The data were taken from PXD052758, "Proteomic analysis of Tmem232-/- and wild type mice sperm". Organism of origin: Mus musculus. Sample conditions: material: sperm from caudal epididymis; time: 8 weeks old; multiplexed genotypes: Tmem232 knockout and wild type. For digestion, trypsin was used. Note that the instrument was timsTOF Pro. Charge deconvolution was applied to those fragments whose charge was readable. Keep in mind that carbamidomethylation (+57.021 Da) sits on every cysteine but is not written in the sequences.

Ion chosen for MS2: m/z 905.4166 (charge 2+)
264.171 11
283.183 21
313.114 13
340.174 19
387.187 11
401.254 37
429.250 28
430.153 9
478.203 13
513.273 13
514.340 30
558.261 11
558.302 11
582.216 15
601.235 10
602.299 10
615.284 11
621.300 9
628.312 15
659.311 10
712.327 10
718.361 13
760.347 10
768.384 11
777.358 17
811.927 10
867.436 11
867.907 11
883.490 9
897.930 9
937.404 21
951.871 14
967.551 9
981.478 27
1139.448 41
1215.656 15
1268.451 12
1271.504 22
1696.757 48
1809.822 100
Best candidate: LPAFLESDCYFEYR
Reliability: highly likely
Lower-ranked matches: -
Formula: C84H116N18O25S; Theoretical neutral mass: 1808.8080 Da; Precursor error: +5.9 ppm; Cleavages seen: 3 of 13; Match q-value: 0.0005; Neutral mass: 1808.819 Da; Residues whose order the peaks leave open: L1-F4, L5-E6, S7-C9, Y10-R14
Fragment assignments:
| m/z | ion |
|---|---|
| 264.171 | b3-H2O |
| 401.254 | a4 |
| 429.250 | b4 |
| 777.358 | y5 |
| 1139.448 | y8 |
| 1809.822 | precursor |